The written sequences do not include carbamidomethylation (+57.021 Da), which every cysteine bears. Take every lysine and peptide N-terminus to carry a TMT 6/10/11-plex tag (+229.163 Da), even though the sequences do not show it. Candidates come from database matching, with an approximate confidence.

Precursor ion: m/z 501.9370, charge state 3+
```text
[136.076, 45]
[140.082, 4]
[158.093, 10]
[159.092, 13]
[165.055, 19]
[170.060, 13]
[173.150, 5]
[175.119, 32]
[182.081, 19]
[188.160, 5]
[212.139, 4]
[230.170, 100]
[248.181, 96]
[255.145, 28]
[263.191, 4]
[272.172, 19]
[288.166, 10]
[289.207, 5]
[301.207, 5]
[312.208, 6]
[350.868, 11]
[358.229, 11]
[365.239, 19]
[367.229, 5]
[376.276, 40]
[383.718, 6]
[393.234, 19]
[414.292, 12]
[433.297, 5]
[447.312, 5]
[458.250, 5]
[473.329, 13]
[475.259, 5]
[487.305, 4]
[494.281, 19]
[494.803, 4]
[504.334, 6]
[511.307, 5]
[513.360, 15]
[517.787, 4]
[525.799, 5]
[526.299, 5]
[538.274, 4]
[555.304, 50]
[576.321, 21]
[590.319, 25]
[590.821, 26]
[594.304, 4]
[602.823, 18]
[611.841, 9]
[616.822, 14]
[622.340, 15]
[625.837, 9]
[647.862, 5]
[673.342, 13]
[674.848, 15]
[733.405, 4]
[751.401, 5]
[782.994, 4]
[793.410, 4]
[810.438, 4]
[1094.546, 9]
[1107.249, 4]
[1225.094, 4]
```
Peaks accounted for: tag ion 230.170, y4 555.304, immonium Y 136.076, y1 175.119, y2-NH3 255.145, b2 494.281, y2 272.172, a1 365.239, b1 393.234, b3 622.340, b8^2 616.822, immonium W 159.092, y1-NH3 158.093, y9-NH3 1094.546, b6^2 475.259, y6-NH3 751.401, y3 458.250, y4-NH3 538.274, b5 793.410
Ranked matches:
1. YTQNGRPWPR: 99%
Calculated monoisotopic mass: 1502.7945 Da
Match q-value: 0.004
Protein: RNA-binding motif, single-stranded-interacting protein 3 (RBMS3, Q6XE24)
Protein positions: 236-245

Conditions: Species: Homo sapiens. Sample conditions: material: lung tissue; clinical group: never-smoker lung adenocarcinoma without EGFR or ALK alteration; extract: tryptic peptides, high-pH reversed-phase fraction, global proteome; fraction: 23. Protein cleavage by trypsin. For these measurements the instrument was Q Exactive and fragmentation was done by HCD.